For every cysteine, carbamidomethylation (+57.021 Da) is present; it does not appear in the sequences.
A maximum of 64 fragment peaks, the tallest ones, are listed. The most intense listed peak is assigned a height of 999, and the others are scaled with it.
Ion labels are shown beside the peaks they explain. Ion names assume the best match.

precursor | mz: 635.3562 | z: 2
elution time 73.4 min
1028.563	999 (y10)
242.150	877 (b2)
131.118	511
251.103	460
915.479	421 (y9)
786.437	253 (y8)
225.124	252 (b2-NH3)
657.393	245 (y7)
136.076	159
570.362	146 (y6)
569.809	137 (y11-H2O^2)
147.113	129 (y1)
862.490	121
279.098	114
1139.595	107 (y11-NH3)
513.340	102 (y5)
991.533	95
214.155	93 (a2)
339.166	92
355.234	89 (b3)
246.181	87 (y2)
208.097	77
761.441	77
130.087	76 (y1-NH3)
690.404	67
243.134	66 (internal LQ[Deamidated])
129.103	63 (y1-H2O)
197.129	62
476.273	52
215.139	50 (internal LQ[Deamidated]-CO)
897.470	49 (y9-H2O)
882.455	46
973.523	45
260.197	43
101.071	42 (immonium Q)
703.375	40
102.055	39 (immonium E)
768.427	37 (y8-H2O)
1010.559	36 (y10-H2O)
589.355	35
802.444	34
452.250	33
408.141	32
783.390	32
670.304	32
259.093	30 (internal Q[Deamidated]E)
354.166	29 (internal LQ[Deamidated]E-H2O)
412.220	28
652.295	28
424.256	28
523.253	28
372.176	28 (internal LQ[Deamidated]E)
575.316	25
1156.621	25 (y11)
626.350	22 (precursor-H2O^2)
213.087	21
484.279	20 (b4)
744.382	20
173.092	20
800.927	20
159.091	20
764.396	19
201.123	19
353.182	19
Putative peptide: LQLQ[Deamidated]ESGPGLVK, 99%
PTMs: deamidation on Q4 | Explained intensity: 64% | Backbone bonds with an ion: 9 of 11 | Order not shown by the fragments: P8-L10

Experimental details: Derived from Homo sapiens. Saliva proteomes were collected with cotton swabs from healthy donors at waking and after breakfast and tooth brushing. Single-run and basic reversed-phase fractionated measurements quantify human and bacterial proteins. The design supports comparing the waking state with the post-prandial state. Conditions of this sample: material: saliva; clinical group: healthy; fraction: 2. The peptide ions were fragmented by HCD.